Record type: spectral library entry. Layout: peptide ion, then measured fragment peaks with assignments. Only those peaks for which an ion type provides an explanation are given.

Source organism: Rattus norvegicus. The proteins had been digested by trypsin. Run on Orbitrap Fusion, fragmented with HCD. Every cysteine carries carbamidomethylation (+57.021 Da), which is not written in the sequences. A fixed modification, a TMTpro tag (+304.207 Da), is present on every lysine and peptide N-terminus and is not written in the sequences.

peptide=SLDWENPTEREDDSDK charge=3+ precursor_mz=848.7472
305.2146 / 39 <intact tag>
364.2516 / 13 <a1>
392.2465 / 50 <b1>
451.3198 / 100 <y1>
505.3310 / 15 <b2>
584.7917 / 13 <y7^2>
620.3572 / 81 <b3>
653.3778 / 54 <y3>
748.3633 / 28 <y10^2>
805.3832 / 25 <y11^2>
805.8844 / 39 <y11^2 isotope>
806.4352 / 21 <b4>
888.9201 / 29 <b12^2>
935.4781 / 24 <b5>
946.4329 / 40 <b13^2>
962.9445 / 63 <y13^2>
1012.4734 / 14 <y6>
1020.4607 / 14 <y14^2>
1047.4656 / 17 <b15^2>
1049.5212 / 23 <b6>
Estimated confidence: 99%

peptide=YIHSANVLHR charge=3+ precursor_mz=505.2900
136.0757 / 7 <imm. Y>
158.0923 / 6 <y1-NH3>
175.1189 / 45 <y1>
207.0875 / 3 <int. HS-H2O>
223.1553 / 3 <int. IH-CO>
225.0982 / 6 <int. HS>
251.1501 / 10 <int. IH>
273.1192 / 4 <int. SAN>
295.1512 / 16 <y2-NH3>
305.2143 / 11 <intact tag>
312.1778 / 12 <y2>
359.7138 / 24 <b3^2>
372.1874 / 5 <int. SANV>
394.2245 / 17 <b4-H2O^2>
403.2298 / 15 <b4^2>
408.2352 / 6 <y3-NH3>
425.2617 / 14 <y3>
429.7427 / 5 <b5-H2O^2>
438.7482 / 3 <b5^2>
440.2826 / 22 <a1>
458.2486 / 7 <y8-H2O^2>
467.2539 / 5 <y8^2>
468.2773 / 100 <b1>
486.7645 / 5 <b6-H2O^2>
495.7697 / 13 <b6^2>
499.2864 / 3 <p-H2O^3>
499.6201 / 3 <p-H2O^3 isotope>
524.3298 / 9 <y4>
553.3666 / 15 <a2>
581.3614 / 81 <b2>
621.3463 / 4 <y5-NH3>
638.3729 / 18 <y5>
692.3829 / 3 <y6-NH3>
709.4098 / 21 <y6>
778.4315 / 3 <y7-H2O>
779.4158 / 6 <y7-NH3>
796.4417 / 46 <y7>
915.4906 / 3 <y8-H2O>
933.5004 / 11 <y8>
1046.5848 / 4 <y9>
Estimated confidence: 99%

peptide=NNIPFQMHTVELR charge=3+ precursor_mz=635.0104
120.0811 / 4 <imm. F>
158.0926 / 3 <y1-NH3>
175.1193 / 16 <y1>
217.1339 / 12 <int. PF-CO>
239.1143 / 3 <int. HT>
245.1288 / 11 <int. PF>
269.1070 / 4 <int. MH>
271.1767 / 5 <y2-NH3>
288.2034 / 29 <y2>
305.2149 / 6 <intact tag>
368.7090 / 3 <y6-H2O^2>
373.1874 / 13 <int. PFQ>
377.7145 / 6 <y6^2>
417.2463 / 3 <y3>
419.2578 / 26 <b1>
505.3058 / 16 <a2>
516.3146 / 8 <y4>
533.3007 / 100 <b2>
617.3620 / 22 <y5>
618.3900 / 20 <a3>
629.3239 / 3 <y10^2>
646.3847 / 44 <b3>
754.4197 / 22 <y6>
862.5120 / 3 <a5>
885.4614 / 16 <y7>
890.5059 / 5 <b5>
996.4942 / 4 <y8-NH3>
1013.5198 / 12 <y8>
1018.5654 / 3 <b6>
1160.5883 / 7 <y9>
1240.6190 / 3 <y10-NH3>
1257.6409 / 28 <y10>
Estimated confidence: 99%

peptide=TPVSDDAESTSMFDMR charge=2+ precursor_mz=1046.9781
158.0919 / 4 <y1-NH3>
175.1188 / 22 <y1>
289.1327 / 9 <y2-NH3>
305.2141 / 24 <intact tag>
306.1592 / 100 <y2>
378.2672 / 21 <a1>
406.2618 / 61 <b1>
514.2136 / 3 <int. PVSDD>
574.3871 / 3 <a3>
602.3832 / 7 <b3>
699.2951 / 3 <y5>
786.3268 / 4 <y6>
804.4409 / 6 <b5>
919.4706 / 6 <b6>
974.4050 / 11 <y8>
990.5031 / 4 <b7>
1119.5442 / 4 <b8>
1174.4844 / 23 <y10>
1289.5111 / 12 <y11>
1491.5813 / 4 <y13>
1687.6903 / 17 <y15>
Estimated confidence: 99%